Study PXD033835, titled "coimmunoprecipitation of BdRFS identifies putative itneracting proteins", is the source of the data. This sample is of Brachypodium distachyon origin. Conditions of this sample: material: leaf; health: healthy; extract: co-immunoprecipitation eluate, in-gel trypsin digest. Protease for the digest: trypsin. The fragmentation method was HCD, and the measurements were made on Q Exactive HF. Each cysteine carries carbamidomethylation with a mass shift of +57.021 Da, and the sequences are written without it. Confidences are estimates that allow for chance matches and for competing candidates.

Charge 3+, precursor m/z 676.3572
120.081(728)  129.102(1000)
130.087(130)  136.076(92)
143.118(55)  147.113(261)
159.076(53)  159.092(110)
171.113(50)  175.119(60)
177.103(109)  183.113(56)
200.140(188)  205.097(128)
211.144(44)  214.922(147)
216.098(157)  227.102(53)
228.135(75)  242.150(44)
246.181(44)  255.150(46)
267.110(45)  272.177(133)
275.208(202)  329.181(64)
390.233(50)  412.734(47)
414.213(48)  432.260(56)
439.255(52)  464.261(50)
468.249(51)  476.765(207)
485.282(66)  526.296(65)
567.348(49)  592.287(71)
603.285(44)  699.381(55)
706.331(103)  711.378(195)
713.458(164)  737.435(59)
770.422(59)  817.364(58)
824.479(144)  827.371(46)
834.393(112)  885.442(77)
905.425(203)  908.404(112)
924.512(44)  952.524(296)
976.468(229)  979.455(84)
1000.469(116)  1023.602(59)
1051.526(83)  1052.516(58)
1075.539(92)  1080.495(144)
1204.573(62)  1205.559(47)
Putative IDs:
1) SQLRPEIQVAAQNCWVK: 0.99
Formula: C88H143N27O26S
Theoretical neutral mass: 2026.0418 Da
Error: +3.9 ppm
Matched intensity: 48%
Protein: Triosephosphate isomerase, cytosolic (LOC100842850, I1HC04)
Location: 54-70
Taxon: Brachypodium distachyon
Precursor neutral mass: 2026.050 Da
Residues whose order the peaks leave open: S1-Q2, P5-E6
Assignments: 147.113 is y1; 246.181 is y2; 432.260 is y3; 592.287 is y4; 706.331 is y5; 834.393 is y6; 905.425 is y7; 976.468 is y8; 1075.539 is y9; 216.098 is b2; 329.181 is b3; 485.282 is b4; 711.378 is b6; 412.734 is b7++; 952.524 is b8; 476.765 is b8++; 526.296 is b9++; 129.102 is y1-H2O; 130.087 is y1-NH3; 817.364 is y6-NH3; 242.150 is int VAA; 468.249 is int PEIQ; 159.092 is imm(W)
Likely also present: FGFDDAFNYKK (2+, m/z 676.32): 205.097 is b2; 275.208 is y2; 699.381 is y5; 770.422 is y6; 885.442 is y7; 1000.469 is y8